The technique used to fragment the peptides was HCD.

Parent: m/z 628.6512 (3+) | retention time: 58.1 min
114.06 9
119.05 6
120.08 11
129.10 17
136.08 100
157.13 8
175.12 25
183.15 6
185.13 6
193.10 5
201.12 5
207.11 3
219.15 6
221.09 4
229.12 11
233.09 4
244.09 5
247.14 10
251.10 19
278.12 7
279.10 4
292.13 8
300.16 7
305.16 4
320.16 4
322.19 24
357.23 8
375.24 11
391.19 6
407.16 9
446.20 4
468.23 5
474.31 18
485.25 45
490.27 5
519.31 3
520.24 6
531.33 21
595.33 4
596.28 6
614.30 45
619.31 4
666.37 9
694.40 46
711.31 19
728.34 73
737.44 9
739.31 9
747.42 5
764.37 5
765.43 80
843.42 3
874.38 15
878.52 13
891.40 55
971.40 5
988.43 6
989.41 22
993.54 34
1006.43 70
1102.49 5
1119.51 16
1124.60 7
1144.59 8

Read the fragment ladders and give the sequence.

A neutral mass of 1882.932 Da follows from the precursor at m/z 628.6512 with charge 3+.

From the C-terminus, the y series, with water plus one proton (19.018) as its origin:
y1 175.12: +156.10 = R
y2 322.19: +147.07 = F
y3 485.25: +163.06 = Y
y4 614.30: +129.05 = E
y5 728.34: +114.04 = N
y6 891.40: +163.06 = Y
y7 1006.43: +115.03 = D
y8 1119.51: +113.08 = L/I
What is left from the last y ion to MH+: 764.43 = an unread stretch

From a start of one proton (1.007), the b ions read from the N-terminal end:
b 375.24: +374.23 = an unread stretch
b 474.31: +99.07 = V
b 531.33: +57.02 = G
b 694.40: +163.07 = Y
b 765.43: +71.03 = A
b 878.52: +113.09 = L/I
b 993.54: +115.02 = D

The steps fix [gap 374.23]VGYALDYNEYFR, where a mass stands for residues that they leave open. Mass does not tell L from I, so L stands for either.

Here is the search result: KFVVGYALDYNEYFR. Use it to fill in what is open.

The gap of 374.23 is KFV, calculated 374.232.
Its calculated mass is 1882.925 Da, and the precursor gives 1882.932.

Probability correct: 99%
Fragment annotation: y1 at 175.12; y2 at 322.19; y3 at 485.25; y4 at 614.30; y5 at 728.34; y6 at 891.40; y6^2 at 446.20; y7 at 1006.43; y8 at 1119.51; b3 at 375.24; b4 at 474.31; b5 at 531.33; b6 at 694.40; b7 at 765.43; b8 at 878.52; b9 at 993.54; y2-NH3 at 305.16; y3-NH3 at 468.23; y5-NH3 at 711.31; y6-NH3 at 874.38; y7-H2O at 988.43; y7-NH3 at 989.41; y8-NH3 at 1102.49; b3-H2O at 357.23; b7-H2O at 747.42; internal AL-CO at 157.13; internal AL at 185.13; internal GY-CO at 193.10; internal LD-CO at 201.12; internal FV-CO at 219.15; internal GY at 221.09; internal LD at 229.12; internal NE at 244.09; internal FV at 247.14; internal DY-CO at 251.10; internal YN at 278.12; internal DY at 279.10; internal GYA at 292.13; internal ALD at 300.16; internal VGY at 320.16; internal YNE at 407.16; imm F at 120.08; imm Y at 136.08